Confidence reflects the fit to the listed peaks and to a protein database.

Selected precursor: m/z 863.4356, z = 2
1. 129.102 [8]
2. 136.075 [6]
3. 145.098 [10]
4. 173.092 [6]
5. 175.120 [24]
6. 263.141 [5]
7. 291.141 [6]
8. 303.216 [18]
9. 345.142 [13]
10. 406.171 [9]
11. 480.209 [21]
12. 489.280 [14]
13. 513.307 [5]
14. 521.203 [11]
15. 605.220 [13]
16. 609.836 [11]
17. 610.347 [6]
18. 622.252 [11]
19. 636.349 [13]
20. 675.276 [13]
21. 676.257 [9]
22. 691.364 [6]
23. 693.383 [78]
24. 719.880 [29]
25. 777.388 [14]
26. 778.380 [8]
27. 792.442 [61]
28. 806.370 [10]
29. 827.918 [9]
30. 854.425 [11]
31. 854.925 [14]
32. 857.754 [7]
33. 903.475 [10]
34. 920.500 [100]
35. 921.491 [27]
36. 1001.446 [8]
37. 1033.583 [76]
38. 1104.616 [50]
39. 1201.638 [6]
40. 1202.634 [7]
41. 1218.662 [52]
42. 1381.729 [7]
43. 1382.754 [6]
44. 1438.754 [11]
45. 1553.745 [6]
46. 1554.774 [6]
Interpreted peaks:
136.08: Imm-Y
145.10: a2
173.09: b2
175.12: y1
303.22: y2
345.14: b4
406.17: GYNA internal
489.28: y4
605.22: b6-NH3
609.84: y11 2+
622.25: b6
636.35: y5
675.28: b7-H2O
676.26: b7-NH3
691.36: y12 2+
719.88: y13 2+
777.39: y14 2+
778.38: a8
792.44: y7
806.37: b8
827.92: y15 2+
854.43: p-H2O 2+
854.93: p-NH3 2+
903.48: y8-NH3
920.50: y8
1033.58: y9
1104.62: y10
1201.64: y11-NH3
1202.63: y11-NH3 M+1
1218.66: y11
1381.73: y12
1438.75: y13
Candidate sequences:
1. ATDGYNAIQVGFGEKR 0.99
Mods: none | Formula: C75H116N22O25 | Precursor error: +4.9 ppm | Share of listed intensity explained: 76% | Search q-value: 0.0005 | Neutral mass: 1724.857 Da | Specificity: one end was not made by the enzyme

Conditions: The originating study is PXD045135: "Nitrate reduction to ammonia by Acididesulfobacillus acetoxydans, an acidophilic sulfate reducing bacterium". Derived from Acididesulfobacillus acetoxydans. Sample conditions: strain: DSM 29876; material: cells; medium: anoxic basal medium with glycerol and yeast extract; time: mid-exponential phase; treatment: sulfate as electron acceptor (20 mM sulfate). Protein digestion was performed with trypsin. Acquired on Orbitrap Exploris 480 with HCD.